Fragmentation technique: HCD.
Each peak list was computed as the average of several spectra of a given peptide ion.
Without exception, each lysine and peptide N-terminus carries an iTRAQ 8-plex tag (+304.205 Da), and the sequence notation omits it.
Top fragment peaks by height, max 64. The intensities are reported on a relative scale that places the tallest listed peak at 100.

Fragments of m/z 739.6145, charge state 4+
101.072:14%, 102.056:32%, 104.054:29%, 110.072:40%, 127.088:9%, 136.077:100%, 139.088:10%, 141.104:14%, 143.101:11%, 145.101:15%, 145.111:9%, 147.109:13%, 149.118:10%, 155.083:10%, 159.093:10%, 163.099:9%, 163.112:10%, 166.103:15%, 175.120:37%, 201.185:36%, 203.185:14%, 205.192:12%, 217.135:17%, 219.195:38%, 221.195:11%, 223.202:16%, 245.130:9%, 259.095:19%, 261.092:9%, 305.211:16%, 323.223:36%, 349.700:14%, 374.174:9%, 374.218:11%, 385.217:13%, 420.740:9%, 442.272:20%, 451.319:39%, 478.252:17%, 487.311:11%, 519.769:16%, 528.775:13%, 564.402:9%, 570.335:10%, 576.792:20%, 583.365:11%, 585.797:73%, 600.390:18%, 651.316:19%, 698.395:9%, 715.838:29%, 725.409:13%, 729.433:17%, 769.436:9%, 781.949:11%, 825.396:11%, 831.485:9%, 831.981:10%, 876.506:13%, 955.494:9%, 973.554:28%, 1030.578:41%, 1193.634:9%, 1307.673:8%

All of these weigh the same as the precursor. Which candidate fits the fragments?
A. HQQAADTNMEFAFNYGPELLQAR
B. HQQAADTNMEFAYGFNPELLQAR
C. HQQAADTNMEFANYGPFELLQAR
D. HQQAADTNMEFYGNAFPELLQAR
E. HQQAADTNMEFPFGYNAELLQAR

Candidate C.

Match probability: 0.99
Ions assigned:
136.077	imm Y
585.797	b8^2
1030.578	y9
110.072	imm H
175.120	y1
102.056	imm E
104.054	imm M
715.838	b10^2
973.554	y8
576.792	b8-H2O^2
442.272	b1
651.316	b9^2
600.390	y5
729.433	y6
478.252	b6^2
217.135	int. PF-CO
519.769	b7-H2O^2
305.211	intact tag
101.072	imm Q
349.700	b3^2
876.506	y7
528.775	b7^2
385.217	b4^2
583.365	y5-NH3
487.311	y4
374.218	y3
155.083	int. GP
570.335	b2
955.494	b6
698.395	b3
420.740	b5^2
261.092	int. ME
245.130	int. PF
127.088	int. GP-CO
1193.634	y10
374.174	int. PFE
769.436	b4
1307.673	y11